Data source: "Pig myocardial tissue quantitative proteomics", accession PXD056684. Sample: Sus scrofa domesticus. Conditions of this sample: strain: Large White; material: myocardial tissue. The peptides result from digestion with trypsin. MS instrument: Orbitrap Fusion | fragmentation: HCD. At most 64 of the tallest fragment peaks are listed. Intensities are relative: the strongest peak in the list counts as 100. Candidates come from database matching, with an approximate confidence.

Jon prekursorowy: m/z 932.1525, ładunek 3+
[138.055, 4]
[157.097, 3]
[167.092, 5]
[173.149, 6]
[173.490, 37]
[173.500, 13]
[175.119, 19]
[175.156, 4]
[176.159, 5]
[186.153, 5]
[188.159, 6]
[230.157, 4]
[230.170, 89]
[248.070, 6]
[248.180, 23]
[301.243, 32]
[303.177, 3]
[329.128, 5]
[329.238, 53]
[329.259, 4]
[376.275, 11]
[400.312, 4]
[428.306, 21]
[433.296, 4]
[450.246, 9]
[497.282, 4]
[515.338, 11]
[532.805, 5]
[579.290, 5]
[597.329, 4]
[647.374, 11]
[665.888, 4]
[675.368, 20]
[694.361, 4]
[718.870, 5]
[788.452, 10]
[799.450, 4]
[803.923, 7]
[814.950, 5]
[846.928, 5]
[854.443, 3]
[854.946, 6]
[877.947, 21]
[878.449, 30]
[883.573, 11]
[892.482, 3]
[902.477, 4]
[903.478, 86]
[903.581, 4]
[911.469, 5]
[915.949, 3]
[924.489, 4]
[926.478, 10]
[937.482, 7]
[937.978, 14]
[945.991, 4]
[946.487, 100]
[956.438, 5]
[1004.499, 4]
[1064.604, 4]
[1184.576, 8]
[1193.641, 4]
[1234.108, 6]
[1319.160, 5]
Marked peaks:
y1 175.119
intact tag 230.170
int(SC[Carbamidomethyl]) 248.070
a1 301.243
y2 303.177
b1 329.238
a2 400.312
b2 428.306
y3 450.246
b3 515.338
y6^2+ 532.805
y4 579.290
y7^2+ 597.329
a4 647.374
b4 675.368
y9^2+ 718.870
b5 788.452
y11^2+ 803.923
y12^2+ 854.443
y12^2+ iso1 854.946
b6 903.478
parent-NH3^3+ 926.478
y14-H2O^2+ 937.482
y14-NH3^2+ 937.978
y14^2+ 946.487
y6 1064.604
y7 1193.641
Assignment: [TMT6plex]-VVSC[Carbamidomethyl]IDPSTGLNEEQK[TMT6plex]EFQR
Match confidence: firm
PTMs: a TMT 6/10/11-plex tag on the N-terminus, carbamidomethylation on C4 and a TMT 6/10/11-plex tag on K16 | Share of listed intensity explained: 66% | Protein's organism: Sus scrofa | Observed mass: 2793.436 Da | Cleavage: one end was not made by the enzyme